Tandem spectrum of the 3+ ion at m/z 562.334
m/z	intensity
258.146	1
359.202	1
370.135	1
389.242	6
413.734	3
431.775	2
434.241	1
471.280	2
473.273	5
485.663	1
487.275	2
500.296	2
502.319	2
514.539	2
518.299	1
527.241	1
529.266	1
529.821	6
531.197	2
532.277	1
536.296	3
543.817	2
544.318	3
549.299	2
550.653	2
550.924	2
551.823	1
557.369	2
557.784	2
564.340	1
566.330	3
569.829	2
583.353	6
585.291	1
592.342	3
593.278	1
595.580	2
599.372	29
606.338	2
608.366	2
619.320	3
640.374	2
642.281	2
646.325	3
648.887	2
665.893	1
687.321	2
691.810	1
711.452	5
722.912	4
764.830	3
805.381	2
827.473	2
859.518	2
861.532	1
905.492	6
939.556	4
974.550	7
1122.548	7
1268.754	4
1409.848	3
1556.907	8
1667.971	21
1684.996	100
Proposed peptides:
* KINNLKDFLPLLEK: 99%
Modified residues: none
Molecular formula: C79H133N19O21
Bonds covered: 10 of 13
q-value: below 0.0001
From protein: Chaperonin GroEL (groEL, B2UKV8)
Location: 225-238
Organism: Akkermansia muciniphila
Neutral mass: 1683.980 Da
Peak identities:
- y2-H2O, 258.146
- y3, 389.242
- b7++, 413.734
- b8++, 487.275
- y4, 502.319
- b9++, 543.817
- y9++, 551.823
- b5-NH3, 566.330
- b5, 583.353
- b10++, 592.342
- y5, 599.372
- y10++, 608.366
- b11-NH3++, 640.374
- b11++, 648.887
- b6, 711.452
- y7, 859.518
- y8, 974.550
- b12, 1409.848
- y13, 1556.907
- parent, 1684.996

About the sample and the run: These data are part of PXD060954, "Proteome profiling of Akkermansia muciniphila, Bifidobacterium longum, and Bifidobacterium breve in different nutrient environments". The sample is from Akkermansia muciniphila ATCC BAA-835. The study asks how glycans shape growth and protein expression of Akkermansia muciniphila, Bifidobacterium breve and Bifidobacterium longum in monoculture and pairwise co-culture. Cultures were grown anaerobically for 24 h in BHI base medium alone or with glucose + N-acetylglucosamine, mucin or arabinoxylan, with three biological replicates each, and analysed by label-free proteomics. Protease: trypsin. The data come from timsTOF Pro.